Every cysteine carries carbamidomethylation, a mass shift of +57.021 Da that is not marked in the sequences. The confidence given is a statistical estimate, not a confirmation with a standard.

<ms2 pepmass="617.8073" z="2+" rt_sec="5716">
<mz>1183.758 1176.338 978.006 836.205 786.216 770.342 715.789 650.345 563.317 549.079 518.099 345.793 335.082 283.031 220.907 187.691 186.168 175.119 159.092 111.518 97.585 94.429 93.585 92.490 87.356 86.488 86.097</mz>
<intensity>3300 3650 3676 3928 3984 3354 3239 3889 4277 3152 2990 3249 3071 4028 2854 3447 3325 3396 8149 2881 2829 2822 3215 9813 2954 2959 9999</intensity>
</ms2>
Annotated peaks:
175.119,y1 +R
563.317,y5
650.345,y6 +S
86.097,immonium L/I
159.092,immonium W
Potential peptides:
  [Gln->pyro-Glu]-QSVWTSTISSR [fairly confident]
Modifications: cyclisation to pyroglutamate on the N-terminus; Formula: C53H83N15O19; Theoretical neutral mass: 1233.5990 Da; Error: +0.9 ppm; Explained intensity: 27%; Cleavages seen: 3 of 10; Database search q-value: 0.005; From protein: Dihydropteridine reductase (QDPR, A0A671W1N9); Protein's organism: Sparus aurata; Order taken from the database: Q1-T5, T7-S10

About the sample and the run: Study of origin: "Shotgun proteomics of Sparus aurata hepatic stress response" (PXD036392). The sample was prepared from Sparus aurata. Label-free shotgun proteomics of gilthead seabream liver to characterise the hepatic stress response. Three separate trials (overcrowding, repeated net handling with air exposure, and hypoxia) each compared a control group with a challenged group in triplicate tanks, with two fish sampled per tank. Conditions of this sample: material: liver; trial: net handling; time: 45 days. Enzymatic digestion was performed using trypsin. MS instrument: Q Exactive.